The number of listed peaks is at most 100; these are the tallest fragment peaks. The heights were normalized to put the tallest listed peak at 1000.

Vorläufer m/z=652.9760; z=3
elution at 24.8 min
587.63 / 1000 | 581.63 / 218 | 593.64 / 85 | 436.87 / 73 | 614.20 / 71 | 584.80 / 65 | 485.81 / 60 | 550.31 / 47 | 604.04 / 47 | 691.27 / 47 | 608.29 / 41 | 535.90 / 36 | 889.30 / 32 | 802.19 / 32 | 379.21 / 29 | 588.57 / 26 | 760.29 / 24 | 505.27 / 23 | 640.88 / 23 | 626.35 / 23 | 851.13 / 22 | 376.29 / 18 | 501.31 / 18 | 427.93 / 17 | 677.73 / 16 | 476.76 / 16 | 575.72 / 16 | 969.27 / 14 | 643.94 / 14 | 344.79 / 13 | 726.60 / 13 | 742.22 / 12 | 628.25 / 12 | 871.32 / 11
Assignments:
379.21  b3-98^2+
436.87  b4-98^2+
505.27  y2
550.31  b5^2+
584.80  b6-98^2+
626.35  y8-18^2+
691.27  y4
760.29  y5-98
889.30  y6-98
Suggested sequence: [+229.1629]-TK[+229.1629]S[+79.9663]DES[+79.9663]GEEK[+229.1629], probability 70%; else [+229.1629]-T[+79.9663]K[+229.1629]SDES[+79.9663]GEEK[+229.1629], probability 30%
Neutral mass: 1955.906 Da

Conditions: The biological material was derived from Homo sapiens. The sample: strain: HEK293T; material: cells; extract: phosphopeptide enrichment (Fe-NTA); fraction: 1. The peptides result from digestion with trypsin. MS instrument: Orbitrap Fusion Lumos | fragmentation: CID. Expect fragment mass errors of up to 0.5 m/z.